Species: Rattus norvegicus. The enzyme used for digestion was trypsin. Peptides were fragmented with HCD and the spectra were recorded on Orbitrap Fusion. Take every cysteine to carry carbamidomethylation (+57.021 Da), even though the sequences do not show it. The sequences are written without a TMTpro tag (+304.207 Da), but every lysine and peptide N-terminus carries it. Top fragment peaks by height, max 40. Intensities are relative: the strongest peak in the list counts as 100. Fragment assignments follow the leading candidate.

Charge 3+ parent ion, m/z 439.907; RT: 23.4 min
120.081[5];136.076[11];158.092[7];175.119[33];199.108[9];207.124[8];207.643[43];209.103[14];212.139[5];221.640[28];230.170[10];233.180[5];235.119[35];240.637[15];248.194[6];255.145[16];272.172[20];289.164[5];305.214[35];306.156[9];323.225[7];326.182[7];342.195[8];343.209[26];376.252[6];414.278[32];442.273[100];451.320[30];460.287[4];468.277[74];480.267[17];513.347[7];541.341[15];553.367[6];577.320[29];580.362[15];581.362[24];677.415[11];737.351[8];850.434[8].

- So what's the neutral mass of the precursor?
  1316.699 Da, i.e. (m/z − 1.00728) × 3.

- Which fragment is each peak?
  immonium Y (136.076); y1-NH3 (158.092); y1 (175.119); int PH-CO (207.124); int HA (209.103); int PH (235.119); y4++ (240.637); y2-NH3 (255.145); y2 (272.172); y5++ (289.164); whole tag (305.214); int PHA (306.156); y3-NH3 (326.182); y3 (343.209); b1 (468.277); y4 (480.267); a2 (553.367); y5 (577.320); b2 (581.362); y6 (737.351); y7 (850.434)

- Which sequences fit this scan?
  YICPHAPR
Posterior probability: 99%